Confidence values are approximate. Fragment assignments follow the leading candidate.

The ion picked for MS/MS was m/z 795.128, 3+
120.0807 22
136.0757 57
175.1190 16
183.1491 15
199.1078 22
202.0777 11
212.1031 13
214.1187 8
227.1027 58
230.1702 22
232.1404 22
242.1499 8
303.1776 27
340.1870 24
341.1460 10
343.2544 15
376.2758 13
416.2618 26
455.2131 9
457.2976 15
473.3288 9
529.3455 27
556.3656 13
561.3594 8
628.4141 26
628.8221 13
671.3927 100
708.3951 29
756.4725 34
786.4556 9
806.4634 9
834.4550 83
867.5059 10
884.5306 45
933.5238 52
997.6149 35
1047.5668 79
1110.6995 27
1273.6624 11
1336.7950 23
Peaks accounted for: 136.08 immonium Y; 175.12 y1; 199.11 int(PE-CO); 212.10 int(NP); 214.12 int(NV); 227.10 int(PE); 230.17 cleaved tag; 232.14 y2; 242.15 int(LQ); 303.18 y3; 340.19 int(PEL); 341.15 int(NPE); 343.25 b1; 416.26 y4; 457.30 b2; 529.35 y5; 556.37 b3; 628.41 y6; 671.39 b4; 756.47 y7; 806.46 a5; 834.46 b5; 867.51 y8-NH3; 884.53 y8; 933.52 b6; 997.61 y9; 1047.57 b7; 1110.70 y10; 1273.66 b9; 1336.80 y12
First choice: [+229.1629]-INVDYVNPELLQQVLLAGR
Reliability: 90%
Mods: a TMT 6/10/11-plex tag on the N-terminus | Matched intensity: 87% | Cleavages seen: 17 of 18 | Precursor neutral mass: 2382.362 Da | Order not fixed by the main ion series: P8-E9

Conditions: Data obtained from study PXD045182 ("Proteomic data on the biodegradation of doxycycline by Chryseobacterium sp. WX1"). Derived from Chryseobacterium sp. P567. The sample was digested using trypsin. Instrument and fragmentation method: Orbitrap Exploris 480, HCD.